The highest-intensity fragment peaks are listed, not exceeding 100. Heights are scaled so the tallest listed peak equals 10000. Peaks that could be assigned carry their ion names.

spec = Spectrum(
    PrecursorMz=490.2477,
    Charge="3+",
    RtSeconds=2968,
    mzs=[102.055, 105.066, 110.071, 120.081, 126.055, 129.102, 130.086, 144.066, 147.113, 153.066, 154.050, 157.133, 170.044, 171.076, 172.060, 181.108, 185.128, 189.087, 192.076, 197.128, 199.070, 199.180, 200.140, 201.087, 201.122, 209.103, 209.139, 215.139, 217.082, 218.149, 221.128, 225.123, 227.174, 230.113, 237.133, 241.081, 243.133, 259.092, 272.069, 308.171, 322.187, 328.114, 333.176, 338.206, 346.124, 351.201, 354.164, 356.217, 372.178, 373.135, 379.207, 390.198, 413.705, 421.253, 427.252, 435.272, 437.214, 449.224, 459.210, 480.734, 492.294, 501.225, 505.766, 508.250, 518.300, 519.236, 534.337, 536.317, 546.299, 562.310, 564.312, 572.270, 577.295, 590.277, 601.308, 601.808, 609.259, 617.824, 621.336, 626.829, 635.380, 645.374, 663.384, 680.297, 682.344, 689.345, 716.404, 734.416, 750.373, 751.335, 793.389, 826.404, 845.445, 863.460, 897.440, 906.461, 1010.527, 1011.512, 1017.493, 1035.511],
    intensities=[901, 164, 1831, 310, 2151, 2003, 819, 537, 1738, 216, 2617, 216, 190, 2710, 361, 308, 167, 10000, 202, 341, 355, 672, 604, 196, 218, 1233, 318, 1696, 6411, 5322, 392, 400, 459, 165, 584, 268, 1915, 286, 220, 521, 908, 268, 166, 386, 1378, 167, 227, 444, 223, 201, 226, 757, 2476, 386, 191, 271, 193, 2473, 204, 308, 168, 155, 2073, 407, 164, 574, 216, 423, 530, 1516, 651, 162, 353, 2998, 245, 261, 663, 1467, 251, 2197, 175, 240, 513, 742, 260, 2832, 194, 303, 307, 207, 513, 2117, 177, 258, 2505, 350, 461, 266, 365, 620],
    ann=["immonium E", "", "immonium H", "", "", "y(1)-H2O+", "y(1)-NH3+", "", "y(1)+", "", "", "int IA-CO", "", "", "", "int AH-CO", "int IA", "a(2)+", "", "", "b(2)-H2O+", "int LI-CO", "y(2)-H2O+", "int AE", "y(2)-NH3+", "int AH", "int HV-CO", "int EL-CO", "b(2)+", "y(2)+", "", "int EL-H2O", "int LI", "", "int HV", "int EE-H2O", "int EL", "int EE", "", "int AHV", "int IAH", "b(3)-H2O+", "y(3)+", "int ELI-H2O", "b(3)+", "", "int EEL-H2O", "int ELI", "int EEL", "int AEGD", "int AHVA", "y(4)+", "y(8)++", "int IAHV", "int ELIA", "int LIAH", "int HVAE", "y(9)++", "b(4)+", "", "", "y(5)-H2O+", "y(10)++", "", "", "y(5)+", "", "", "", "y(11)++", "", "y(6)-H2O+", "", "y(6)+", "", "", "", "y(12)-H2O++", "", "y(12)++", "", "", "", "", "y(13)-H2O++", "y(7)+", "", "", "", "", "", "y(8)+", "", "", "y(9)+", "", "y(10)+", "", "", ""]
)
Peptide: SEELIAHVAEGDAK, 99%
Chemical formula: C62H101N17O24
Monoisotopic mass: 1467.7205 Da
Mass error: +0.5 ppm
Cleavages seen: 12 of 13
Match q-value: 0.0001
Source protein: Aldehyde dehydrogenase domain-containing protein (AXG93_3825s1230, A0A176W9A7)
Precursor neutral mass: 1467.721 Da
Stretches of unproven order: S1-E2

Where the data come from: The biological material was derived from Marchantia polymorpha. Experimental condition: run type: fraction series; material: thallus with rhizoids; pooled conditions: Tak-1, Tak-2, Mpfer-1, Mpmri-1; extract: strong cation exchange fractionation; fraction: SCX fraction 6. Proteolysis was carried out with trypsin. Spectra were recorded on Q Exactive Plus using HCD fragmentation.